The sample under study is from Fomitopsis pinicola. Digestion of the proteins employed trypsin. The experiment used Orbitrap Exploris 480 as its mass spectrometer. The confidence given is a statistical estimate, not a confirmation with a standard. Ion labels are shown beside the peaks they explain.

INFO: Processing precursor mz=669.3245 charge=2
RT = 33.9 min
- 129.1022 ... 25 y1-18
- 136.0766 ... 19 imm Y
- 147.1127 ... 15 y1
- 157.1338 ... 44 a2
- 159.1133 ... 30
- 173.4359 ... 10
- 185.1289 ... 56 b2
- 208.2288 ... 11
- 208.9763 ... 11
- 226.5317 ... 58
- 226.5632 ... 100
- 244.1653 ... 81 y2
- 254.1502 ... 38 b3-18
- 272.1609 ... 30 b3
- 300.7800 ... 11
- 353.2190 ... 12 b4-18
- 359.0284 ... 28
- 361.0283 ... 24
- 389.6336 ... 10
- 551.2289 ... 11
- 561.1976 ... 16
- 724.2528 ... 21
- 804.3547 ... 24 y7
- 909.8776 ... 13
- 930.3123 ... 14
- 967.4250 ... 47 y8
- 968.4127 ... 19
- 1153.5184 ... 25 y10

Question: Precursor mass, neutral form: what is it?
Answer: Taking the proton mass 1.00728 off the m/z and then multiplying by 2 gives 1336.634 Da.

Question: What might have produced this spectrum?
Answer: IASVYMEQGDPK - 0.99

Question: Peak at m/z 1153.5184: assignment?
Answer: m/z 1153.5184 is identified as y10, representing the last 10 residues (SVYMEQGDPK), charge 1+.

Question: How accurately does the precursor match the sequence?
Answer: Using the theoretical m/z of 669.3239, one obtains an error of +0.9 ppm.

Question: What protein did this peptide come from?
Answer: Uncharacterized protein (FOMPIDRAFT_50029, S8DPV5, Fomitopsis schrenkii), residues 28 to 39.